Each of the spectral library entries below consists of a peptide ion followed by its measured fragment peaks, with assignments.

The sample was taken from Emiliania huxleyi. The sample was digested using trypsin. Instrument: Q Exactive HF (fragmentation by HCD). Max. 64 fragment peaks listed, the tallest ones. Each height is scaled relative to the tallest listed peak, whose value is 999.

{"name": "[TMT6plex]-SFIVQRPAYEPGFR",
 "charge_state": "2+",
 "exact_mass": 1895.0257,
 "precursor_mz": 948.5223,
 "Mz": [112.087, 115.087, 116.071, 120.081, 136.076, 141.102, 155.082, 158.093, 169.097, 173.150, 175.119, 176.160, 177.102, 186.153, 188.160, 190.098, 205.098, 209.092, 228.135, 230.170, 233.116, 248.181, 255.145, 262.156, 274.155, 289.208, 299.192, 302.150, 305.161, 317.202, 319.177, 332.161, 344.172, 376.276, 416.229, 418.266, 436.276, 441.226, 442.208, 446.261, 458.252, 459.235, 464.271, 464.288, 476.262, 549.360, 577.355, 644.331, 676.424, 693.450, 804.484, 821.510, 918.507, 936.459, 940.007, 943.557, 960.582, 1111.641, 1115.153, 1140.412, 1392.782, 1410.834, 1410.938, 1420.781],
 "abundance": [65, 76, 56, 285, 57, 19, 186, 96, 61, 100, 350, 30, 132, 29, 57, 61, 25, 22, 22, 573, 21, 43, 58, 57, 21, 96, 28, 118, 27, 295, 59, 19, 20, 35, 50, 30, 175, 19, 18, 69, 64, 187, 441, 22, 999, 97, 373, 18, 147, 23, 54, 22, 31, 135, 104, 115, 24, 22, 22, 18, 72, 121, 46, 26],
 "ion": ["immonium R-NH3", "", "", "immonium F", "immonium Y", "int PA-CO", "int PG", "y1-NH3", "int PA", "", "y1", "", "int GF-CO", "", "", "", "int GF", "", "int VQ", "intact tag", "", "", "", "", "", "a1", "", "int PGF", "y2-NH3", "b1", "", "int PAY", "", "", "", "", "a2", "", "", "b2-H2O", "y4-H2O", "y4-NH3", "b2", "", "y4", "a3", "b3", "", "b4", "", "b5", "", "", "y8", "prec-NH3^2", "b6-NH3", "b6", "b8-NH3", "", "", "a10", "", "", "b10"]}
Estimated confidence: almost certain